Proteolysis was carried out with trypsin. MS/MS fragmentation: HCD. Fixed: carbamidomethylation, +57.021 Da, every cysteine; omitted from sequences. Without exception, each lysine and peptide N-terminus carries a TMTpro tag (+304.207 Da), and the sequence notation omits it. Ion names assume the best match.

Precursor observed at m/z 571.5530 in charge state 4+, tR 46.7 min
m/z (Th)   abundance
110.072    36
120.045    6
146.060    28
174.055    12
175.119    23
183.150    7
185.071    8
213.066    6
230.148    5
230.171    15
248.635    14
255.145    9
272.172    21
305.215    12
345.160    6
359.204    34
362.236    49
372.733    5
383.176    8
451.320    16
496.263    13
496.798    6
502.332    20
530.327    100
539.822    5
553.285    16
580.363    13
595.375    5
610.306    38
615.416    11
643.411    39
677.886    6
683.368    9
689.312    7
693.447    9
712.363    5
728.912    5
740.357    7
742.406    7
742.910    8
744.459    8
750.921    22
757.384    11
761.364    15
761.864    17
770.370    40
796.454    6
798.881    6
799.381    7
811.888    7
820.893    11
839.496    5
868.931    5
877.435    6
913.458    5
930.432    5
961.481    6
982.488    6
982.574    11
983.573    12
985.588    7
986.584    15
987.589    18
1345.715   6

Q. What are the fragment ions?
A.
  110.072 H immonium
  175.119 y1
  248.635 y4^2+
  255.145 y2-17
  272.172 y2
  305.215 tag ion
  359.204 y3
  362.236 b1
  496.263 y4
  502.332 a3
  530.327 b3
  553.285 y5
  610.306 y6
  615.416 a4
  643.411 b4
  677.886 b10^2+
  740.357 internal PIRDEE
  742.406 b11^2+
  742.910 b11^2+ 13C
  744.459 b5
  761.364 y13-18^2+
  761.864 y13-18^2+ 13C
  770.370 y13^2+
  811.888 y14-18^2+
  820.893 y14^2+
  877.435 y15^2+
  961.481 y17^2+

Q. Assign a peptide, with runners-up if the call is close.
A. GPALTPIRDEEW[Trp->Kynurenin]GGHSPR (prob. 90%)

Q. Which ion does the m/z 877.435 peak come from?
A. The identity of the m/z 877.435 peak is y15^2+: the last 15 residues (LTPIRDEEWGGHSPR), charge 2+.

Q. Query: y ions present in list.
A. y1, y2, y3, y4, y5, y6, y13, y14, y15 and y17.

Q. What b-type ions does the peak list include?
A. b1, b3, b4, b5, b10 and b11.

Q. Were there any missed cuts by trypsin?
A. The count is 1, after R8.